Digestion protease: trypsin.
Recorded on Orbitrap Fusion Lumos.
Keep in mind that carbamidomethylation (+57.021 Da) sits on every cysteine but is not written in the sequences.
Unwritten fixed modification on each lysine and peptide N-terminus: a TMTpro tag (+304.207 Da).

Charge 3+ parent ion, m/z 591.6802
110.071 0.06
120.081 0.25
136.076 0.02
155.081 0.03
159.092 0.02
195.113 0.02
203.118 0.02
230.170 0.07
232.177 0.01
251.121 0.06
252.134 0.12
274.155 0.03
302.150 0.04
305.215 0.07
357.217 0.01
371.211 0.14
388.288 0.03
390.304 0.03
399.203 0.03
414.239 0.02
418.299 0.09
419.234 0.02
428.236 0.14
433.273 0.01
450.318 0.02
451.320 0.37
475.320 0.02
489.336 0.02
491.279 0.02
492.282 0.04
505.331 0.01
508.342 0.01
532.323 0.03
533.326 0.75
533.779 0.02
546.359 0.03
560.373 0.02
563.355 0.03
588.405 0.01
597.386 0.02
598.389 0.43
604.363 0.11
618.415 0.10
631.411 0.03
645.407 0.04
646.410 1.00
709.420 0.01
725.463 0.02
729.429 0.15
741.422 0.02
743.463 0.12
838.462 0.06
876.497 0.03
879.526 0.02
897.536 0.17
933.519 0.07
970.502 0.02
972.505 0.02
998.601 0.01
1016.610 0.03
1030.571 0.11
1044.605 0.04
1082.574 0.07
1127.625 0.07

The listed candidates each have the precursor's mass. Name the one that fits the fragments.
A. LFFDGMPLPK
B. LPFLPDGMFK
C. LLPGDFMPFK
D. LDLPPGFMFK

D, i.e. LDLPPGFMFK.

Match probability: 99%
Assigned peaks:
451.320,y1
598.389,y2
729.429,y3
876.497,y4
933.519,y5
1030.571,y6
1127.625,y7
414.239,y8^3
418.299,b1
533.326,b2
646.410,b3
743.463,b4
897.536,b6
1044.605,b7
879.526,b6-H2O
390.304,a1
505.331,a2
618.415,a3
1016.610,a7
155.081,internal PG
195.113,internal PP
252.134,internal PPG
302.150,internal PGF
399.203,internal PPGF
120.081,immonium F
305.215,cleaved tag